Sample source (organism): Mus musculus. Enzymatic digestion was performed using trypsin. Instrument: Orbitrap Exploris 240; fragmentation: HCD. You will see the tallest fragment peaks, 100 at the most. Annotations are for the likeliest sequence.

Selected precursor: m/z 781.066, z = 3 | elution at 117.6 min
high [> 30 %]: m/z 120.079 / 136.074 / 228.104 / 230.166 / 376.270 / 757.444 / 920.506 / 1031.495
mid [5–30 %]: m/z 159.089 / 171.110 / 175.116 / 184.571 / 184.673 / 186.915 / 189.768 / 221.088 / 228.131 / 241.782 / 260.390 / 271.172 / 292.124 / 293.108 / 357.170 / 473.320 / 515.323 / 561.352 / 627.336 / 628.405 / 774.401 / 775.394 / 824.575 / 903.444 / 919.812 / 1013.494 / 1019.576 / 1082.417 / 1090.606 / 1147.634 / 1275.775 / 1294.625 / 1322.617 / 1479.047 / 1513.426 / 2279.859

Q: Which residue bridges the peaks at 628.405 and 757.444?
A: It works out to 129.039, which fits glutamate (E) (residue mass 129.043).

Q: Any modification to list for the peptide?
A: No modification to report.

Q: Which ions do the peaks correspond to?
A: y1 at 175.116; y4 at 515.323; y5 at 628.405; y6 at 757.444; y7 at 920.506; y8 at 1019.576; y9 at 1090.606; y10 at 1147.634; b5 at 627.336; b6 at 774.401; b7 at 903.444; b8 at 1031.495; b11 at 1322.617; y2-17 at 271.172; b8-18 at 1013.494; a11 at 1294.625; parent-17^3 at 775.394; int. AV at 171.110; int. YG at 221.088; int. IN at 228.131; int. QY at 292.124; int. YE at 293.108; int. EIN at 357.170; F immonium at 120.079; Y immonium at 136.074

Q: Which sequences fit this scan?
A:
#1 DLRELFEQYGAVYEINILR - 99%

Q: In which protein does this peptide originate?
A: CUGBP Elav-like family member 1 (Celf1, P28659), residues 31 to 49.

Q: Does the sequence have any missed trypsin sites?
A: 1 (after R3).

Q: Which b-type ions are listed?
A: b5, b6, b7, b8 and b11.